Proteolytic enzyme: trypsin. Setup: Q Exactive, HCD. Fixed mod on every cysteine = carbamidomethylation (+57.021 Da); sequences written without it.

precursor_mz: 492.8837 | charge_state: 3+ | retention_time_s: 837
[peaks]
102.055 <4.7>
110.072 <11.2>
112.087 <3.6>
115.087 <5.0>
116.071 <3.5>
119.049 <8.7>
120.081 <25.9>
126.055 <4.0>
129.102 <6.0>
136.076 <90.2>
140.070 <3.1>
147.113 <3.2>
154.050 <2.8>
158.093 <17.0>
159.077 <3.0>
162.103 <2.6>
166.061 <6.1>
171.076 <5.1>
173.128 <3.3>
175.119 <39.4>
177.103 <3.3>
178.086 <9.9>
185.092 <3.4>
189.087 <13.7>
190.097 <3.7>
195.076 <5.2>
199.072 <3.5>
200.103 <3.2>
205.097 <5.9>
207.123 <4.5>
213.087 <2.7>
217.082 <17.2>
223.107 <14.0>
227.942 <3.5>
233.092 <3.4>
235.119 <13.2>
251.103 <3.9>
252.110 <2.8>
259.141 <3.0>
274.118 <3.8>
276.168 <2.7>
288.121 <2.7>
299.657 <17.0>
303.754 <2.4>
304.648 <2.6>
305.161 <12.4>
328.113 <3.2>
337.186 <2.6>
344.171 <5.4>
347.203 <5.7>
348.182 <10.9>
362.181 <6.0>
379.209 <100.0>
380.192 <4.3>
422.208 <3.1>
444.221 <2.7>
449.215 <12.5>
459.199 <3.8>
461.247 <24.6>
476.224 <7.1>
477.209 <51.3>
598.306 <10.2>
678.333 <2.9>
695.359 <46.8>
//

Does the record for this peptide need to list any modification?
None to report.

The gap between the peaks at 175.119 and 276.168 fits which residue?
The gap comes to 101.049. The residue that fits is threonine (T), residue mass 101.048.

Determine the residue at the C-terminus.
Arginine (R).

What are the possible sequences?
YSETDADPHNATR (confidence 0.99)

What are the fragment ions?
136.08: imm Y, 695.36: y6+, 175.12: y1+, 461.25: y4+, 217.08: int SE, 158.09: y1-NH3+, 299.66: y5++, 223.11: a2+, 189.09: int SE-CO, 235.12: int PH, 110.07: imm H, 348.18: y6++, 598.31: y5+, 347.20: y3+, 102.06: imm E, 207.12: int PH-CO, 251.10: b2+, 112.09: imm R-NH3, 199.07: int SE-H2O, 233.09: b2-H2O+, 185.09: int DP-CO, 259.14: y2-NH3+, 678.33: y6-NH3+, 252.11: int HN, 276.17: y2+, 444.22: y4-NH3+, 288.12: int TDA, 213.09: int DP

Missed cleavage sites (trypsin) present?
The peptide contains none.

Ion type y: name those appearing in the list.
y1, y2, y3, y4, y5 and y6.